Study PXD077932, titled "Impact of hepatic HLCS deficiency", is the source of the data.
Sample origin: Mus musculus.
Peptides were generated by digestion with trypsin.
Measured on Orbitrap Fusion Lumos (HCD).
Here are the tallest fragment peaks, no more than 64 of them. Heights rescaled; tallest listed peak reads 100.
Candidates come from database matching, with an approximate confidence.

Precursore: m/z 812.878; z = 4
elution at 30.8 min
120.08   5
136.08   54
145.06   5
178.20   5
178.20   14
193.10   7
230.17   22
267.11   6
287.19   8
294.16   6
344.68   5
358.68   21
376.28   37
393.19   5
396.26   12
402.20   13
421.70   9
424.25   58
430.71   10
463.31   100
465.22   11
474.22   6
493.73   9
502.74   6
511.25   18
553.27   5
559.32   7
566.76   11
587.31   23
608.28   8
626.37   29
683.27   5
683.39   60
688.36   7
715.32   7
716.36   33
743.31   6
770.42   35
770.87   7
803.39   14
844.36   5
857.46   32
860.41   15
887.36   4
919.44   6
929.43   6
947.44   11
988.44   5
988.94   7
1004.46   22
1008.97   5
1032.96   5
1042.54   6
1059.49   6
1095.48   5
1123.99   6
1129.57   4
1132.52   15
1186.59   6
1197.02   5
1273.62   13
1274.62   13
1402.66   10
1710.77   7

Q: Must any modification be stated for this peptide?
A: Yes. Modification entry: a TMT 6/10/11-plex tag on the N-terminus and a TMT 6/10/11-plex tag on K28.

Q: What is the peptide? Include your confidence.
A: [TMT6plex]-GHYESGSGQTSGFGQHESGSGQSSGYSK[TMT6plex]
Reliability: high, 99%
Competing matches: -

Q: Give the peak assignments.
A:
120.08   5 [imm F]
136.08   54 [imm Y]
145.06   5 [int(SG)]
178.20   5 [?]
178.20   14 [?]
193.10   7 [?]
230.17   22 [cleaved tag]
267.11   6 [int(HE)]
287.19   8 [b1]
294.16   6 [b3 2+]
344.68   5 [?]
358.68   21 [b4 2+]
376.28   37 [y1]
393.19   5 [b5-H2O 2+]
396.26   12 [a2]
402.20   13 [b5 2+]
421.70   9 [b6-H2O 2+]
424.25   58 [b2]
430.71   10 [b6 2+]
463.31   100 [y2]
465.22   11 [b7-H2O 2+]
474.22   6 [b7 2+]
493.73   9 [b8-H2O 2+]
502.74   6 [b8 2+]
511.25   18 [?]
553.27   5 [?]
559.32   7 [a3]
566.76   11 [b9 2+]
587.31   23 [b3]
608.28   8 [b10-H2O 2+]
626.37   29 [y3]
683.27   5 [?]
683.39   60 [y4]
688.36   7 [a4]
715.32   7 [?]
716.36   33 [b4]
743.31   6 [?]
770.42   35 [y5]
770.87   7 [?]
803.39   14 [b5]
844.36   5 [?]
857.46   32 [y6]
860.41   15 [b6]
887.36   4 [?]
919.44   6 [a7]
929.43   6 [b7-H2O]
947.44   11 [b7]
988.44   5 [b17 2+]
988.94   7 [b17 2+ isotope]
1004.46   22 [b8]
1008.97   5 [?]
1032.96   5 [?]
1042.54   6 [y8]
1059.49   6 [?]
1095.48   5 [b20-NH3 2+]
1123.99   6 [b21-NH3 2+]
1129.57   4 [y9]
1132.52   15 [b9]
1186.59   6 [y10]
1197.02   5 [?]
1273.62   13 [y11]
1274.62   13 [y11 isotope]
1402.66   10 [y12]
1710.77   7 [?]

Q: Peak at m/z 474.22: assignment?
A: The m/z 474.22 peak is b7 2+, meaning the first 7 residues (GHYESGS), charge 2+.

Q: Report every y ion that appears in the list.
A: y1, y2, y3, y4, y5, y6, y8, y9, y10, y11 and y12.